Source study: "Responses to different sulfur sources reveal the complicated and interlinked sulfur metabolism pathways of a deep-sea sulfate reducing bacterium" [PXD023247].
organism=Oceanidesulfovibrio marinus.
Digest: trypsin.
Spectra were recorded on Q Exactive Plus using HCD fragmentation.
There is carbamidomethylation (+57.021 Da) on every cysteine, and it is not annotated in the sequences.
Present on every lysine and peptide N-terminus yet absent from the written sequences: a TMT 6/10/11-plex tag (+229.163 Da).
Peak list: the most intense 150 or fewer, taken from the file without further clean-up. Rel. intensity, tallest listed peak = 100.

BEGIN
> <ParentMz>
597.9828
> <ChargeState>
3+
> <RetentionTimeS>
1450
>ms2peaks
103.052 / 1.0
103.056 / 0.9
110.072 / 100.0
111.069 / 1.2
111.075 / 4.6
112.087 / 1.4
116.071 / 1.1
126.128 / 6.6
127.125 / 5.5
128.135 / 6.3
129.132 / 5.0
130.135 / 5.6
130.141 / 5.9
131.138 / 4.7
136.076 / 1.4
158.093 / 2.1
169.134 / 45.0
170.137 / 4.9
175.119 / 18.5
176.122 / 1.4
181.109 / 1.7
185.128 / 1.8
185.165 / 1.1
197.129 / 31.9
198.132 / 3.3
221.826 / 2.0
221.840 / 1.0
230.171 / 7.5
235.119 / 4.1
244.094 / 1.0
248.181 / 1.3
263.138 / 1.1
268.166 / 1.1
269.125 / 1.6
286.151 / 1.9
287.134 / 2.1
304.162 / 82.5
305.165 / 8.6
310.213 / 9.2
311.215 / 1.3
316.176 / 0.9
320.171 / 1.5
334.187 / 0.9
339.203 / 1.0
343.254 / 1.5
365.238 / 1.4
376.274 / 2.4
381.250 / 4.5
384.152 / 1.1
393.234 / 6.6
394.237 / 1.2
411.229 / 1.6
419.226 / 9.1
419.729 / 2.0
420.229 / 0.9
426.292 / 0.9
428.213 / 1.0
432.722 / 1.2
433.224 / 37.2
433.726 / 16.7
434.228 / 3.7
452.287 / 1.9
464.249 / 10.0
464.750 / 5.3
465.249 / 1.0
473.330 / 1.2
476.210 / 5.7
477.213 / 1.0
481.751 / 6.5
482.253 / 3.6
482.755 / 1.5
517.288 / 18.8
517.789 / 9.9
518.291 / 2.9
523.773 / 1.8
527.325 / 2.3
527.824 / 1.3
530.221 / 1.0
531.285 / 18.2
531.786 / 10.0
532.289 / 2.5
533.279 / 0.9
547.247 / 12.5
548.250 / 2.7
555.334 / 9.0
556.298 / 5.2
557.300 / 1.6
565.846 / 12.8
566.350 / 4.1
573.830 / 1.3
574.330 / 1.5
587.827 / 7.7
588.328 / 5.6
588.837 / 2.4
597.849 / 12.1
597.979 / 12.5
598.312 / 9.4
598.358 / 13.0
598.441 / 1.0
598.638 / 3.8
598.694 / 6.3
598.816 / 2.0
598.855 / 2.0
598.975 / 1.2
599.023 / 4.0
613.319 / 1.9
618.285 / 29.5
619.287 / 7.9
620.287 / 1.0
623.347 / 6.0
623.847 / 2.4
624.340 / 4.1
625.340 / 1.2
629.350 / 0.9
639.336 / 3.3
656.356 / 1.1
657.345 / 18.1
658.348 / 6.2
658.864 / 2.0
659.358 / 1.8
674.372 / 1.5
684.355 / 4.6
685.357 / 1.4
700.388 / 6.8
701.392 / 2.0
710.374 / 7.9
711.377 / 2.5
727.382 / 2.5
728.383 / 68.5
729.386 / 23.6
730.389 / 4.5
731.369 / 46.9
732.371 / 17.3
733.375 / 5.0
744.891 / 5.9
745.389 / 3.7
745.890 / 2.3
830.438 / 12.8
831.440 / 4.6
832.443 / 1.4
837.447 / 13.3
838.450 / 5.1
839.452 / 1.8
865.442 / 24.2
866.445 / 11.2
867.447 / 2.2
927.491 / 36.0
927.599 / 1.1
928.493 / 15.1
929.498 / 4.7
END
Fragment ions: Imm-H at 110.072, y2 at 304.162, b4 at 728.383, y7 at 731.369, internal-PV-CO at 169.134, b5(2+) at 433.224, y9 at 927.491, internal-PV at 197.129, y6 at 618.285, b5 at 865.442, b4 M+1 at 729.386, y1 at 175.119, b7(2+) at 531.285, b3 at 657.345, y7 M+1 at 732.371, b5(2+) M+1 at 433.726, y9 M+1 at 928.493, a5 at 837.447, y8 at 830.438, y5 at 547.247, precursor(3+) at 597.979, b5 M+1 at 866.445, y9(2+) at 464.249, b7(2+) M+1 at 531.786, precursor(3+) M+1 at 598.312, internal-PVL at 310.213, y2 M+1 at 305.165, b4-H2O at 710.374, y6 M+1 at 619.287, b8(2+) at 587.827, whole tag at 230.171, a4 at 700.388, b1 at 393.234, reporter ion at 126.128, b6(2+) at 481.751, reporter ion at 128.135, b3 M+1 at 658.348, b9(2+) at 623.347, reporter ion at 130.141, b12(2+) at 744.891, y4 at 476.210, b8(2+) M+1 at 588.328, reporter ion at 130.135, reporter ion at 127.125, y9(2+) M+1 at 464.750, b2 at 556.298, a5 M+1 at 838.450, reporter ion at 129.132, y7 M+2 at 733.375, internal-PV-CO M+1 at 170.137, reporter ion at 131.138, y9 M+2 at 929.498, y8 M+1 at 831.440, Imm-H M+1 at 111.075, internal-PVLA at 381.250, b4 M+2 at 730.389, internal-HP at 235.119, b5(2+) M+2 at 434.228, b12(2+) M+1 at 745.389, b6(2+) M+1 at 482.253, b3-H2O at 639.336, internal-PV M+1 at 198.132, y5 M+1 at 548.250, b4-H2O M+1 at 711.377, b7(2+) M+2 at 532.289, b9(2+) M+1 at 623.847, b12(2+) M+2 at 745.890, b5 M+2 at 867.447, y1-NH3 at 158.093, y2-NH3 at 287.134, a4 M+1 at 701.392, b10(2+) at 658.864, internal-PVLAA at 452.287, y2-H2O at 286.151, a5 M+2 at 839.452, internal-LA at 185.128, y10-H2O(2+) at 523.773, b2 M+1 at 557.300, b6(2+) M+2 at 482.755, a1 at 365.238, y1 M+1 at 176.122, Imm-Y at 136.076, Imm-R-NH3 at 112.087, y8 M+2 at 832.443, internal-PVL M+1 at 311.215, b1 M+1 at 394.237, y9(2+) M+2 at 465.249, y5-NH3 at 530.221, internal-AGD at 244.094, y4 M+1 at 477.213, y6 M+2 at 620.287, internal-HPV at 334.187, a3 at 629.350
Proposed sequence: YYTAHPVLAAGDER
P(correct): 99%
Modified residues: only the fixed ones | Share of listed intensity explained: 85% | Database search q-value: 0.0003 | Protein match: Arginine--tRNA ligase (argS, A0ABX6NAA8) | Location: 515-528 | Species: Oceanidesulfovibrio marinus | Stretches of unproven order: G11-D12